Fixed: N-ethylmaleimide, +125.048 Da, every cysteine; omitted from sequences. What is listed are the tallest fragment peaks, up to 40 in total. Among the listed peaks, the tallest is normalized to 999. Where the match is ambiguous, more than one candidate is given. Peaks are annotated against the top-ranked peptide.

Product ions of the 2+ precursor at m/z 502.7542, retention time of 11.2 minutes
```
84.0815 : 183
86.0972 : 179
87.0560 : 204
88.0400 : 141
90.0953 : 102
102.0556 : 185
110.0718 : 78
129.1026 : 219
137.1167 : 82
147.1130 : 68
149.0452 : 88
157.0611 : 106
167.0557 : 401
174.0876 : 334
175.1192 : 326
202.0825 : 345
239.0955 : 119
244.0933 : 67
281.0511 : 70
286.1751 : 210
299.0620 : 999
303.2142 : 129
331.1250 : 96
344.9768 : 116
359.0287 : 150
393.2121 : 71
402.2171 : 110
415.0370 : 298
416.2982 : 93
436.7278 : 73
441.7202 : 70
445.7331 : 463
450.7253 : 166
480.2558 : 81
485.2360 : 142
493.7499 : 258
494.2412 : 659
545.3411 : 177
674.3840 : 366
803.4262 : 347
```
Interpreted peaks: 175.1192 y1 +R, 303.2142 y2 +K, 416.2982 y3 +I, 545.3411 y4 +E, 674.3840 y5 +E, 803.4262 y6 +E, 402.2171 y6++, 445.7331 y7++ +S, 202.0825 b2 +NS, 331.1250 b3 +E, 393.2121 y6-H2O++, 436.7278 y7-H2O++, 87.0560 a1, 174.0876 a2, 493.7499 p-H2O++, 494.2412 p-NH3++, 84.0815 immonium K-NH3, 86.0972 immonium L/I, 102.0556 immonium E
Leading candidate: NSEEEIKR
Posterior probability: 99%
Also possible: none close
Modifications: none
Mass error: +0.4 ppm
Share of listed intensity explained: 55%
Cleavages seen: 7 of 7
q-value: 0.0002
Source protein: Protein sly1 homolog (Slh, Q24179)
Position in protein: 334-341
Species: Drosophila melanogaster
Measured neutral mass: 1003.494 Da
Order not fixed by the main ion series: none

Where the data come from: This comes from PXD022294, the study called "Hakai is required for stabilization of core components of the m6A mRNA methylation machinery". Sample origin: Drosophila melanogaster. The sample: strain: S2R+; material: cells; silac mix: Hakai knockdown (heavy) vs lacZ control knockdown (light), forward. Peptides were generated by digestion with trypsin. Spectra were recorded on Q Exactive Plus using HCD fragmentation.